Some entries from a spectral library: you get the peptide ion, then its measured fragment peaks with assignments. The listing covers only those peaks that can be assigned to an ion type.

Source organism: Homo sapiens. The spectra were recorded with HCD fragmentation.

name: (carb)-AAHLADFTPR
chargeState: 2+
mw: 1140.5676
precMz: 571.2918
productMz: [120.081, 157.134, 175.119, 181.108, 185.128, 209.103, 223.155, 251.150, 255.145, 272.172, 295.151, 322.188, 323.146, 356.196, 373.218, 393.223, 436.230, 437.214, 478.751, 502.277, 507.267, 514.270, 514.771, 520.288, 622.292, 635.315, 706.352, 819.436, 956.495]
int: [5.3, 3.1, 11.1, 9.9, 3.7, 18.4, 20.4, 19.3, 31.1, 14.9, 24.9, 10.1, 54.2, 5.1, 3.3, 6.9, 10.6, 3.8, 25.9, 6.6, 3.6, 3.5, 3.9, 60.6, 5.4, 23.1, 100.0, 88.9, 13.3]
label: ["F immonium", "LA-CO internal", "y1", "AH-CO internal", "LA internal", "AH internal", "HL-CO internal", "HL internal", "y2-NH3", "y2", "a3", "AHL internal", "b3", "y3-NH3", "y3", "AHLA internal", "b4", "HLAD internal", "y8++", "y4-H2O", "b5", "y9++", "y9++ 13C", "y4", "b6", "y5", "y6", "y7", "y8"]
Conf.: 99%

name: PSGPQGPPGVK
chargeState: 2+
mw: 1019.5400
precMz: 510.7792
productMz: [129.103, 130.087, 147.113, 157.097, 167.082, 185.093, 224.103, 242.114, 283.140, 303.205, 390.223, 400.257, 497.309, 507.218, 554.331, 665.367, 779.445, 836.467, 923.501]
int: [74.9, 35.8, 45.7, 55.6, 10.4, 45.9, 35.3, 14.7, 22.4, 26.8, 14.3, 25.7, 68.6, 9.2, 100.0, 26.1, 29.3, 48.5, 43.0]
label: ["y1-H2O", "y1-NH3", "y1", "a2", "b2-H2O", "b2", "b3-H2O", "b3", "GPQ internal", "y3", "y8++", "y4", "y5", "b6-NH3", "y6", "y7-NH3", "y8", "y9", "y10"]
Conf.: 99%

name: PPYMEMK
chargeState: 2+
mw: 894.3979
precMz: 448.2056
productMz: [129.102, 130.086, 136.076, 147.113, 167.117, 195.113, 233.094, 260.142, 261.090, 261.123, 267.115, 278.153, 295.111, 358.177, 389.185, 399.679, 407.195, 424.153, 461.220, 489.216, 521.206, 538.235, 555.195, 590.265, 618.258, 652.243, 701.297, 749.300, 798.352]
int: [66.3, 36.3, 17.4, 50.3, 7.7, 3.5, 1.8, 13.2, 24.2, 52.8, 12.4, 90.7, 10.0, 23.5, 23.0, 43.8, 16.5, 20.3, 12.9, 33.3, 50.7, 36.4, 1.9, 27.6, 68.7, 12.4, 43.3, 7.1, 100.0]
label: ["y1-H2O", "y1-NH3", "Y immonium", "y1", "a2", "b2", "ME-CO internal", "y2-H2O", "ME internal", "y2-NH3", "YM-CO internal", "y2", "YM internal", "b3", "y3-H2O", "y6++", "y3", "YME internal", "a4", "b4", "y4-NH3", "y4", "YMEM internal", "a5", "b5", "PYMEM internal", "y5", "b6", "y6"]
Conf.: 99%

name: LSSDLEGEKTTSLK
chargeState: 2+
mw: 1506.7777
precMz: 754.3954
productMz: [129.102, 130.086, 147.113, 173.128, 183.113, 201.123, 215.138, 229.118, 243.133, 260.196, 270.144, 272.087, 290.098, 316.149, 347.228, 375.187, 385.171, 403.181, 445.192, 448.276, 487.760, 496.766, 531.313, 549.324, 553.306, 610.821, 645.334, 654.336, 677.418, 688.847, 697.853, 745.394, 806.460, 845.473, 863.482, 974.514, 992.525, 1105.608, 1220.634, 1248.589, 1289.656, 1307.665, 1394.698]
int: [47.4, 19.9, 34.8, 33.6, 9.6, 49.0, 7.7, 6.3, 11.7, 13.2, 12.7, 11.9, 37.2, 10.2, 14.3, 12.5, 16.2, 45.3, 6.5, 14.9, 6.4, 7.4, 11.5, 25.2, 19.3, 8.7, 10.3, 44.8, 23.4, 10.5, 42.6, 8.0, 11.5, 6.5, 100.0, 16.0, 78.1, 37.4, 22.8, 6.8, 6.2, 39.7, 20.3]
label: ["y1-H2O", "y1-NH3", "y1", "a2", "b2-H2O", "b2", "LE-CO internal", "DL internal", "LE internal", "y2", "b3-H2O", "SSD-H2O internal", "SSD internal", "SDL internal", "y3", "a4", "b4-H2O", "b4", "SDLE internal", "y4", "y9-H2O++", "y9++", "y5-H2O", "y5", "y10++", "y11++", "y12-H2O++", "y12++", "y6", "y13-H2O++", "y13++", "prec-H2O++", "y7", "y8-H2O", "y8", "y9-H2O", "y9", "y10", "y11", "b12", "y12-H2O", "y12", "y13"]
Conf.: 99%

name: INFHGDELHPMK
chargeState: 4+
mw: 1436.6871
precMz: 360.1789
productMz: [110.072, 120.081, 129.103, 130.087, 147.113, 173.056, 188.107, 201.106, 229.101, 235.120, 251.150, 256.636, 278.155, 285.134, 310.115, 313.178, 355.171, 368.693, 375.207, 399.179, 404.193, 439.159, 442.207, 463.725, 494.254, 512.265, 532.253, 625.350, 785.361, 796.326, 813.355, 926.438]
int: [100.0, 32.0, 27.3, 23.2, 30.1, 5.3, 6.4, 18.5, 15.4, 9.6, 6.8, 10.3, 23.8, 11.1, 6.5, 7.3, 15.1, 2.8, 75.3, 7.7, 5.5, 8.9, 7.1, 11.9, 9.3, 9.6, 21.5, 3.1, 3.2, 5.4, 17.3, 7.9]
label: ["H immonium", "F immonium", "y1-H2O", "y1-NH3", "y1", "GD internal", "y3++", "PM-CO internal", "PM internal", "HP internal", "LH internal", "b4++", "y2", "FH internal", "HGD internal", "y5++", "b9+++", "y6-H2O++", "b3", "NFH internal", "y10+++", "HGDE internal", "y11+++", "b8++", "b4-H2O", "b4", "b9++", "y5", "a7", "b7-NH3", "b7", "b8"]
Conf.: 99%